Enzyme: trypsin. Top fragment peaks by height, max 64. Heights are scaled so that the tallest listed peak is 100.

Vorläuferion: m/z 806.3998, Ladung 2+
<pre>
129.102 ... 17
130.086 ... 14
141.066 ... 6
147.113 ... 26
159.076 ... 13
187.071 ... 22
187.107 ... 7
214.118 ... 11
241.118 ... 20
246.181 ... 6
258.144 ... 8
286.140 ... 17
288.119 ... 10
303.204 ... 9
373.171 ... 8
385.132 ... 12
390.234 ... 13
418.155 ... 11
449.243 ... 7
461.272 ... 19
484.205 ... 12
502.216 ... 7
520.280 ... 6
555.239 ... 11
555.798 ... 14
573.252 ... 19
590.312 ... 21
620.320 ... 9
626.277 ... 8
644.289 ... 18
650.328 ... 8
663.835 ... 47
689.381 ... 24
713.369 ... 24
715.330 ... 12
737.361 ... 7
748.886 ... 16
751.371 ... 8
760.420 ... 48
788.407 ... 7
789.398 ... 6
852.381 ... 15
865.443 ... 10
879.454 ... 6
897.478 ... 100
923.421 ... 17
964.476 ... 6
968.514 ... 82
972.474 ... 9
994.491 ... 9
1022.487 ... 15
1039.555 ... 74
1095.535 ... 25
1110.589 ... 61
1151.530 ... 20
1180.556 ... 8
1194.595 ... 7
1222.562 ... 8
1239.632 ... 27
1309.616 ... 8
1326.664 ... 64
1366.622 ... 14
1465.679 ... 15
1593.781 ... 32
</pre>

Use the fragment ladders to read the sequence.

Precursor m/z 806.3998, charge 2+, neutral mass 1610.785 Da.

The y ions, taken from the C-terminus, build up from water plus a proton (19.018):
y1 147.113: +128.095 = K
y2 246.181: +99.068 = V
y3 303.204: +57.023 = G
y4 390.234: +87.030 = S
y5 461.272: +71.038 = A
y6 590.312: +129.040 = E
y7 689.381: +99.069 = V
y8 760.420: +71.039 = A
y9 897.478: +137.058 = H
y10 968.514: +71.036 = A
y11 1039.555: +71.041 = A
y12 1110.589: +71.034 = A
y13 1239.632: +129.043 = E
y14 1326.664: +87.032 = S
The gap from the last y ion to the whole peptide (MH+) is 285.13, which corresponds to maybe E + R, or V + W; order not shown

b series (read from the N-terminus; start 1.007, a proton):
b? 187.071: +186.064 = maybe W, or A + D, or E + G; order not shown
b? 286.140: +99.069 = V
b? 373.171: +87.031 = S
b? 502.216: +129.045 = E
b? 573.252: +71.036 = A
b? 644.289: +71.037 = A
b? 715.330: +71.041 = A
b? 852.381: +137.051 = H
b? 923.421: +71.040 = A
b? 1022.487: +99.066 = V
b? 1151.530: +129.043 = E
b? 1222.562: +71.032 = A
b? 1366.622: +144.060 = maybe G + S; order not shown
b? 1465.679: +99.057 = V
Going from the last b ion to the whole peptide (MH+ minus water): 128.10 = K

What the steps support is [gap 186.064]VSEAAAHAVEASGVK; they leave the rest open.

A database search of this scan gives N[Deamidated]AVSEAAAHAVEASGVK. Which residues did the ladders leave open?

The gap of 186.064 is N[Deamidated]A, calculated 186.064.
Its calculated mass is 1610.790 Da, and the precursor gives 1610.785.

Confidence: 99%
Peak assignments:
897.478: y9
968.514: y10
1039.555: y11
1326.664: y14
1110.589: y12
760.420: y8
663.835: y14^2+
1239.632: y13
147.113: y1
689.381: y7
713.369: y15^2+
187.071: b2
590.312: y6
1151.530: b12
461.272: y5
573.252: b6
644.289: b7
129.102: y1-18
286.140: b3
923.421: b10
748.886: y16^2+
852.381: b9
1465.679: b16
1022.487: b11
130.086: y1-17
555.798: y12^2+
1366.622: b15
159.076: a2
390.234: y4
484.205: b5-18
715.330: b8
555.239: b6-18
214.118: internal AAA
288.119: internal SEA
994.491: a11
620.320: y13^2+
303.204: y3
373.171: b4
258.144: a3
1222.562: b13
626.277: b7-18
502.216: b5
449.243: y9^2+
187.107: internal VS
520.280: y11^2+
246.181: y2